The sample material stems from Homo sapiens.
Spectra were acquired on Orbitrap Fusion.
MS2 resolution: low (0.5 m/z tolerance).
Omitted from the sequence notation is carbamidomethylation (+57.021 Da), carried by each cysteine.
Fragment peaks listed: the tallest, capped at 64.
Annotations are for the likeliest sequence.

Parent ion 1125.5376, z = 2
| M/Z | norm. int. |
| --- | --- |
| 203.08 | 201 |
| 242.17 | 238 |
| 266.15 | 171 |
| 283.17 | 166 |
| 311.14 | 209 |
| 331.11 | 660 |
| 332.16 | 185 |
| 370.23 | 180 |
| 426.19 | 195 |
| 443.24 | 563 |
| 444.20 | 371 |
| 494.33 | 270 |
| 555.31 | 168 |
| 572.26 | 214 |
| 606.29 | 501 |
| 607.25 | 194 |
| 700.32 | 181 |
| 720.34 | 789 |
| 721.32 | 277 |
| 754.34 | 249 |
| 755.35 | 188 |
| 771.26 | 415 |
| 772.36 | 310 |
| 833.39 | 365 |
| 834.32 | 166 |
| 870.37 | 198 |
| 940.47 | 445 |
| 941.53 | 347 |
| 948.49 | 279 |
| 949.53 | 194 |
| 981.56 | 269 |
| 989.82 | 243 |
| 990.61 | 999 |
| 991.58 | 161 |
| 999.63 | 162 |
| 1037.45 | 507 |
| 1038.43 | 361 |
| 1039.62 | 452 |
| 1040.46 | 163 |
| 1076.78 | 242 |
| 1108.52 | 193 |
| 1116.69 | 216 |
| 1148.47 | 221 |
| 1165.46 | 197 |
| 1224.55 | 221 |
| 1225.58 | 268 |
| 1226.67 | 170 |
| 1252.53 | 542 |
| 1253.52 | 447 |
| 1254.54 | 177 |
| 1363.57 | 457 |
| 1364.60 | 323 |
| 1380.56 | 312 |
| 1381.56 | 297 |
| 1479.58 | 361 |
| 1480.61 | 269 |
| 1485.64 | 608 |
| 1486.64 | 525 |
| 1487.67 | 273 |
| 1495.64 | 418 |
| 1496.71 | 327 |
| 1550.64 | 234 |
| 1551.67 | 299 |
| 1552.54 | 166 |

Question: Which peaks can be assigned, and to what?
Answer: 283.17 [y_2], 443.24 [y_3], 606.29 [y_4], 720.34 [y_5], 833.39 [y_6], 1037.45 [y_8], 1165.46 [y_9], 1252.53 [y_10], 1380.56 [y_11], 1479.58 [y_12], 1550.64 [y_13], 203.08 [b_2], 331.11 [b_3], 572.26 [b_5], 700.32 [b_6], 771.26 [b_7], 870.37 [b_8], 266.15 [y_2-NH3], 1148.47 [y_9-NH3], 555.31 [b_5-NH3], 754.34 [b_7-NH3], 426.19 [b_4-H2O or y_3-NH3], 1116.69 [p-H2O²⁺], 607.25 [y_4 M+1], 721.32 [y_5 M+1], 834.32 [y_6 M+1], 1038.43 [y_8 M+1], 1253.52 [y_10 M+1], 1381.56 [y_11 M+1], 1480.61 [y_12 M+1]

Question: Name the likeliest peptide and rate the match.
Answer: SDQLQQAVQSQGFINYCQK(+8) (99%)